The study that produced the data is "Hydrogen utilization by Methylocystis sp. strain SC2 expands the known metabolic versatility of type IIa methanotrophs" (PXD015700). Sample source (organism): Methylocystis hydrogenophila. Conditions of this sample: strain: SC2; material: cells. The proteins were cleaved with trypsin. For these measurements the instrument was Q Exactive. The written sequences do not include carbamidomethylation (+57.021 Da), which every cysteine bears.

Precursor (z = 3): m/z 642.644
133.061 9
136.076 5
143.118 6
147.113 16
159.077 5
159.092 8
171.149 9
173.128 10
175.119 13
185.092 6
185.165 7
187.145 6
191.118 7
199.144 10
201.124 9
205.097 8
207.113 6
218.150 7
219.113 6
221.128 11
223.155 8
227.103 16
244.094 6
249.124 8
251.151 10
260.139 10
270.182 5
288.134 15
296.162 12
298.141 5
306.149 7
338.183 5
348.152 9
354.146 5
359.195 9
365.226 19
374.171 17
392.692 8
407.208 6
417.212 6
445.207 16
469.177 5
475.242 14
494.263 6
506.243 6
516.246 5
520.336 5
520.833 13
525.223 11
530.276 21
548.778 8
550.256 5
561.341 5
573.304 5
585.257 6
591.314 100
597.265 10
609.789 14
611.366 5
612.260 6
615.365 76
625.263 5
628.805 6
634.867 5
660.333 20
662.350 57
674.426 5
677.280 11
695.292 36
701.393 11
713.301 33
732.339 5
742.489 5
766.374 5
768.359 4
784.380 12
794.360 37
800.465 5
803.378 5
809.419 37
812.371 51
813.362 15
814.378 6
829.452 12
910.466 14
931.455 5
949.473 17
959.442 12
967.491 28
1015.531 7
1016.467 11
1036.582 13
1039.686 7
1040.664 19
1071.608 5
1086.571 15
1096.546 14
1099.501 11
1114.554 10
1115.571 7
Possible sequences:
1. AGVHCSTVFGTFAPEFAK	0.99
Theoretical neutral mass: 1924.9142 Da
Bond coverage: 12 of 17
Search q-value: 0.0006
Annotated peaks: 591.314 y5+ | 662.350 y6+ | 812.371 b8+ | 794.360 b8-H2O+ | 809.419 y7+ | 695.292 b7-H2O+ | 713.301 b7+ | 967.491 y9+ | 374.171 PEF internal | 949.473 y9-H2O+ | 227.103 PE internal | 445.207 FAPE internal | 147.113 y1+ | 1096.546 y10-H2O+ | 475.242 y9-H2O++ | 910.466 y8+ | 959.442 b9+ | 784.380 a8+ | 296.162 y5++ | 525.223 b5+ | 221.128 TF-CO internal | 1099.501 b11-H2O+ | 1016.467 b10+ | 1114.554 y10+ | 348.152 b7-H2O++ | 201.124 y2-NH3+ | 249.124 TF internal | 548.778 y10-H2O++ | 205.097 FG internal | 218.150 y2+ | 191.118 FA-CO internal | 219.113 FA internal | 612.260 b6+ | 494.263 y4+ | 417.212 TFAP internal | 298.141 APE internal | 550.256 b11-H2O++ | 159.077 GT internal | 573.304 y5-H2O+